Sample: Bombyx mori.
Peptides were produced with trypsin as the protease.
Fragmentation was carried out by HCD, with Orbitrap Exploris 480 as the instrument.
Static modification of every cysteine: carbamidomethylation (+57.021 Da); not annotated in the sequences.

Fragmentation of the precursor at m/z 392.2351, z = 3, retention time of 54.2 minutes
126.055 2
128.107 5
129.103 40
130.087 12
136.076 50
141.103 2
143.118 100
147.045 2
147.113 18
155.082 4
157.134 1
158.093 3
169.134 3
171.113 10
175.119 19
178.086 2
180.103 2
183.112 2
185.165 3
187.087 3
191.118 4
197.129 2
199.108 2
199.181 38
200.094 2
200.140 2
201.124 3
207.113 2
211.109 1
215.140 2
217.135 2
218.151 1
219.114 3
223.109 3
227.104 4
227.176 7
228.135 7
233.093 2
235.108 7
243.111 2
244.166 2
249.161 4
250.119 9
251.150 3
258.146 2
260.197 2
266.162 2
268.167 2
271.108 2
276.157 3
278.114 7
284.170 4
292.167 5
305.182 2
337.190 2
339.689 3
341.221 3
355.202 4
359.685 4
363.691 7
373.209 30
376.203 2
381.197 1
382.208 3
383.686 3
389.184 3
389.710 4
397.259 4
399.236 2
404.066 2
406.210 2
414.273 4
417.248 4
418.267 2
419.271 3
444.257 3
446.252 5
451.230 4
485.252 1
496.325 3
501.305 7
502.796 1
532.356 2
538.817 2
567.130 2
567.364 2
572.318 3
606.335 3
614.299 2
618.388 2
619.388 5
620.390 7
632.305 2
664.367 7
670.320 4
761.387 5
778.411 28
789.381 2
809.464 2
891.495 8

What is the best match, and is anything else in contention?
GIIINYKPEK, very high, 99%

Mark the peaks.
y(1)-H2O 129.10 | y(1)-NH3 130.09 | imm(Y) 136.08 | a(2) 143.12 | y(1) 147.11 | b(2) 171.11 | int PE-CO 199.11 | int II-CO 199.18 | int IN-CO 200.14 | int PE 227.10 | int II 227.18 | int IN 228.14 | int NY-CO 250.12 | y(2)-H2O 258.15 | y(2) 276.16 | int NY 278.11 | int YK 292.17 | int IIN 341.22 | y(3)-H2O 355.20 | y(3) 373.21 | y(6)-NH3++ 381.20 | y(6)++ 389.71 | int NYK 406.21 | y(7)++ 446.25 | y(4) 501.31 | y(8)++ 502.80 | y(5) 664.37 | y(6)-NH3 761.39 | y(6) 778.41 | y(7) 891.50

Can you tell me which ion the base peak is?
The identity of the m/z 143.118 peak is a(2): the first 2 residues (GI), charge 1+, minus CO.

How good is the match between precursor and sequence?
Taking 392.2325 as the calculated m/z, the error equals +6.6 ppm.

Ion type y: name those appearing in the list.
y1, y2, y3, y4, y5, y6, y7 and y8.